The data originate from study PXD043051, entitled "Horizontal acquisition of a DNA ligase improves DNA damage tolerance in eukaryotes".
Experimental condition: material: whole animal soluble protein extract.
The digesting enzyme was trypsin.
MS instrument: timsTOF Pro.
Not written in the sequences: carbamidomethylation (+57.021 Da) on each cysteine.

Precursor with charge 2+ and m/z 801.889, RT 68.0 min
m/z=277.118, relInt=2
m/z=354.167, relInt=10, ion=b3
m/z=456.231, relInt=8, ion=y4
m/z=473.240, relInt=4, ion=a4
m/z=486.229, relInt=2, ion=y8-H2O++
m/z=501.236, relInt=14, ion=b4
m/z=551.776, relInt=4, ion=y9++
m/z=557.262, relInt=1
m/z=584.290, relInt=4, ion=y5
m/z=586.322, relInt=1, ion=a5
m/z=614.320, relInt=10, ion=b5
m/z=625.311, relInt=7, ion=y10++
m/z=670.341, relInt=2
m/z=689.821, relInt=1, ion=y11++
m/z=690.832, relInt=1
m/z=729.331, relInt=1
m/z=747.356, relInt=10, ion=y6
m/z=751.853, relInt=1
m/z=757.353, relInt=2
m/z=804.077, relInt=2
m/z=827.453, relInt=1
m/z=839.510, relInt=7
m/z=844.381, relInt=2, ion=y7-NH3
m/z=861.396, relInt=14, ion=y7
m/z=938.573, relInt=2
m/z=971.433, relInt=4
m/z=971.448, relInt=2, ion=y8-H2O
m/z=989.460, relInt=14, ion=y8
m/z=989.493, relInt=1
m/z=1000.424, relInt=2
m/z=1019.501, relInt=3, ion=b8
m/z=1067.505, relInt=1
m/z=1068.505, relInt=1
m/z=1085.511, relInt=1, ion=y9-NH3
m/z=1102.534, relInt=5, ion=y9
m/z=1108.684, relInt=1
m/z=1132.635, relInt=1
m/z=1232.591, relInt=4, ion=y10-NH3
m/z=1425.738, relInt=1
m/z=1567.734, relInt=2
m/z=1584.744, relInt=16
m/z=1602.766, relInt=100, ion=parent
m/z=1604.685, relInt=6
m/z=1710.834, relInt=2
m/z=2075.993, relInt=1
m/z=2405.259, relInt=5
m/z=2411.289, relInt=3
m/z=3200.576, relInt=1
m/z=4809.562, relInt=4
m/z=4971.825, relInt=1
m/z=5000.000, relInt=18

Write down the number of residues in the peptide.
13 residues in total.

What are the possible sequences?
[-17.0265]-QLEFLQNYQSGHR (99%)

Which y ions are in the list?
y4, y5, y6, y7, y8, y9, y10 and y11.

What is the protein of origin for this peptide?
Protein tyrosine phosphatase type IVA 3 (EDS130_LOCUS27156, A0A816AAW0, Adineta ricciae), residues 142 to 154.